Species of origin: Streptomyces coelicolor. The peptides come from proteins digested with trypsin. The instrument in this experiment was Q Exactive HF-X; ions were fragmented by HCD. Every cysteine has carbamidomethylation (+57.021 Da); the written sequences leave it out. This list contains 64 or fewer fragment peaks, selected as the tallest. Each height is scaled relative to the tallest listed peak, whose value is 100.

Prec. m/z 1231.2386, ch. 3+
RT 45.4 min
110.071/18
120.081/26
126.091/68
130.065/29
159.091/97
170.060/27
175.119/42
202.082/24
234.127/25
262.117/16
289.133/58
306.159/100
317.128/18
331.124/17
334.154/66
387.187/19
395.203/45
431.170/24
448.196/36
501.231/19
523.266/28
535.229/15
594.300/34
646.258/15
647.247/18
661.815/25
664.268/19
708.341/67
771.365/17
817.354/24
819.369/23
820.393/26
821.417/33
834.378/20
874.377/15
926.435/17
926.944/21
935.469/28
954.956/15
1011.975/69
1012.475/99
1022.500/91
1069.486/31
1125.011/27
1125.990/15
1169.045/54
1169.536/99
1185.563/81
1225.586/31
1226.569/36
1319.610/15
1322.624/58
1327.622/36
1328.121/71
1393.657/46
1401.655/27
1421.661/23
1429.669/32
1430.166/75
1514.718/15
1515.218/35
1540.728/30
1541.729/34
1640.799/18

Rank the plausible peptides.
WFNSEK[Acetyl]GFGFIAQDGGGPDVFAHYSNINAQGYR, probability 0.99

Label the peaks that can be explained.
immonium H at 110.071, immonium F at 120.081, immonium K(ac)-17 at 126.091, immonium W at 159.091, y1 at 175.119, internal-NS at 202.082, internal-FN at 262.117, a2 at 306.159, internal-NSE at 331.124, b2 at 334.154, internal-SEK[Acetyl] at 387.187, y3 at 395.203, b3-17 at 431.170, b3 at 448.196, internal-NSEK[Acetyl] at 501.231, y4 at 523.266, b4 at 535.229, y5 at 594.300, b5-18 at 646.258, b5-17 at 647.247, y11(2+) at 661.815, b5 at 664.268, y6 at 708.341, b6-17 at 817.354, b6 at 834.378, b7-17 at 874.377, y16(2+) at 926.435, y16(2+) 13C at 926.944, y8 at 935.469, y17(2+) at 954.956, y19(2+) at 1011.975, y19(2+) 13C at 1012.475, y9 at 1022.500, y20(2+) at 1069.486, y21-17(2+) at 1125.011, y10 at 1185.563, y23(2+) at 1225.586, y11 at 1322.624, y25(2+) at 1327.622, y25(2+) 13C at 1328.121, y12 at 1393.657, y27(2+) at 1429.669, y27(2+) 13C at 1430.166, y28(2+) at 1514.718, y28(2+) 13C at 1515.218, y13 at 1540.728, y13 13C at 1541.729

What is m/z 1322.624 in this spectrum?
The peak at m/z 1322.624 is the ion y11, which here means the last 11 residues (HYSNINAQGYR), charge 1+.